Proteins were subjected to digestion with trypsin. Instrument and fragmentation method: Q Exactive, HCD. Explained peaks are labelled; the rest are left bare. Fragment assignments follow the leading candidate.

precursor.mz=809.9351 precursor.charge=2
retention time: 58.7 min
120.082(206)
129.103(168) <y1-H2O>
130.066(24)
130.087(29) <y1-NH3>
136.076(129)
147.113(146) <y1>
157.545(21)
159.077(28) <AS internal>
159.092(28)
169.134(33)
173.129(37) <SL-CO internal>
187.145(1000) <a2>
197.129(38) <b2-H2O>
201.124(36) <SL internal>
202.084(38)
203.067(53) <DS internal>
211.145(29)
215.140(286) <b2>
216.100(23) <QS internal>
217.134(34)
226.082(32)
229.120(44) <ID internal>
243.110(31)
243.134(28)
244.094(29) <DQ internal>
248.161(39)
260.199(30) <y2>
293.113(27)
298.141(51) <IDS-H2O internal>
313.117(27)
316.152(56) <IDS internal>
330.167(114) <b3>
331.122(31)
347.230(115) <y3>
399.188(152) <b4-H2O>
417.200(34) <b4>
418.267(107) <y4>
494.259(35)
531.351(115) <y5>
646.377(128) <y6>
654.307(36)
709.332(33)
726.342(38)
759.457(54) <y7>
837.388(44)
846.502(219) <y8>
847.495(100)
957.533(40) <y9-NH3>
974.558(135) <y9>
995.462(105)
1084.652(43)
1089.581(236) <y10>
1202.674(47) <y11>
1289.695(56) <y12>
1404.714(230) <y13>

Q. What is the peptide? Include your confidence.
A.
- TIDSLDQSIDLASLK	99%

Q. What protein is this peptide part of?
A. Probable polyketide synthase 16 (pks16, Q869W9), residues 1313 to 1327.

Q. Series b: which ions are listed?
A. b2, b3 and b4.

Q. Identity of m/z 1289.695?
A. The signal at m/z 1289.695 is annotated y12: the last 12 residues (SLDQSIDLASLK), charge 1+.

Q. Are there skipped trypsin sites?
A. There are none.